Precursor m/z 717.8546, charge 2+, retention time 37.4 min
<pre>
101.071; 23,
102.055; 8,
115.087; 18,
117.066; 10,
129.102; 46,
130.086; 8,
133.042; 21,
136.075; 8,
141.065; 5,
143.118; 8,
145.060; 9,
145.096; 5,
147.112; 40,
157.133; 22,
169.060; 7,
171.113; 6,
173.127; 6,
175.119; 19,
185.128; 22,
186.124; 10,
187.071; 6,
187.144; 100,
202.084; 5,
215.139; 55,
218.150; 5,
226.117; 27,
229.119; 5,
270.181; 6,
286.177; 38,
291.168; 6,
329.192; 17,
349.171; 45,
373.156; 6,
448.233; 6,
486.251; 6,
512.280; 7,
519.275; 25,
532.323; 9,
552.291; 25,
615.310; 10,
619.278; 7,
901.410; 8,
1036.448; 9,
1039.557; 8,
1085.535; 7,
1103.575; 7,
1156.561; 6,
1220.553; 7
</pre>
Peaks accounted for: 147.112 y1, 619.278 y6, 1036.448 y10, 1220.553 y12, 215.139 b2, 286.177 b3, 129.102 y1-H2O, 130.086 y1-NH3, 901.410 y9-CH4SO, 1085.535 y11-CH4SO, 187.144 a2, 133.042 C(cam) immonium
Interpretation: TIAIAC(+57.02)SVNGGPM(+15.99)K (confidence 90%)
Modifications: carbamidomethylation on C6 and oxidation on M13
Molecular formula: C59H103N17O20S2
Calculated mass: 1433.7007 Da
Precursor error: -4.2 ppm
Intensity explained: 45%
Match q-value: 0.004
From protein: Plasma membrane ATPase (PANT1444_LOCUS19068, A0A7S0I0Q1)
Location: 477-490
Species: Phaeocystis antarctica
Measured neutral mass: 1433.695 Da

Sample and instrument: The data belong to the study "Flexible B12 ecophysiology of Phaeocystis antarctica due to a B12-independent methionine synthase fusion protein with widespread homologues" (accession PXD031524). Organism(s): Phaeocystis antarctica. The proteins underwent trypsin digestion. Mass spectrometer: Q Exactive.